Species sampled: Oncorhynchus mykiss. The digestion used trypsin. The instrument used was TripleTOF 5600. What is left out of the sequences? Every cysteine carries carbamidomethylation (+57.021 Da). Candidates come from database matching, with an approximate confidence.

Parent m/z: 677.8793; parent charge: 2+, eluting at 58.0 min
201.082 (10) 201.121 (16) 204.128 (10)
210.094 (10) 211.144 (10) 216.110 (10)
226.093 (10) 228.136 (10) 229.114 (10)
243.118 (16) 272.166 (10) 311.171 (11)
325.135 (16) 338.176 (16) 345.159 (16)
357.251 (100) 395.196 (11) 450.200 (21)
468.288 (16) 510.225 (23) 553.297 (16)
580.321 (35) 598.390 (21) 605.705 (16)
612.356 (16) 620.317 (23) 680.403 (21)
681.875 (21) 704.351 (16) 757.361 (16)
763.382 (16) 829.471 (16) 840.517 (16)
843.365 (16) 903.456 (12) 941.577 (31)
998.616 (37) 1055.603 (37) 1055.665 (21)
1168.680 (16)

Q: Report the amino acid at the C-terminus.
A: Lysine, written K.

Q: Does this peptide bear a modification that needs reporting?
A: Negative.

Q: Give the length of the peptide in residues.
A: 13 residues.

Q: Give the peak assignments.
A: {"y3": 357.25, "y5": 598.39, "y7": 840.52, "y8": 941.58, "y10": 1055.60, "y11": 1168.68, "b8": 757.36, "y4-NH3": 468.29, "a3": 272.17}

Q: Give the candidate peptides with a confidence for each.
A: ADLGGTEILQPLK
Estimated confidence: 99%